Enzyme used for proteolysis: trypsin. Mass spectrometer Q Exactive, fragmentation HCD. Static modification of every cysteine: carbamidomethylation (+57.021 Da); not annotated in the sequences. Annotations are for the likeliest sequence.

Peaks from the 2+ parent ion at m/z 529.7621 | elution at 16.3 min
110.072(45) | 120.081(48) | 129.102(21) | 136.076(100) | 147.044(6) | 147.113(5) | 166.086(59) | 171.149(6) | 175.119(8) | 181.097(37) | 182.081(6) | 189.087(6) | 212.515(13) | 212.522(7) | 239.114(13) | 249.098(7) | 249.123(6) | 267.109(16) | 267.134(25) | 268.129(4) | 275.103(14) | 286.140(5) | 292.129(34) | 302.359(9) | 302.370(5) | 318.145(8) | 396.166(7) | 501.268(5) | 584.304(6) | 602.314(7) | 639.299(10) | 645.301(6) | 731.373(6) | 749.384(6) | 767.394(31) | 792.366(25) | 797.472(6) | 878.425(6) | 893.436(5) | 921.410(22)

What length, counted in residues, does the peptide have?
9 residues.

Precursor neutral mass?
Take the m/z, subtract 1.00728, multiply what remains by 2, and you get 1057.510 Da.

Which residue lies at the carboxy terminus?
Phenylalanine (F).

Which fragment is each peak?
y1 = 166.09; y2 = 267.13; y6 = 639.30; y7 = 767.39; b2 = 292.13; b8 = 893.44; y2-H2O = 249.12; y7-H2O = 749.38; y8-NH3 = 878.43; b2-NH3 = 275.10; internal ST = 189.09; internal PST-H2O = 268.13; internal PST = 286.14; F immonium = 120.08; Y immonium = 136.08

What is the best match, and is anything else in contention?
YQKPSTSTF [secure, 98%]

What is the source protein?
Lipoprotein (lssA, Q83XL0), residues 208 to 216; number of other genes with the same peptide: 3.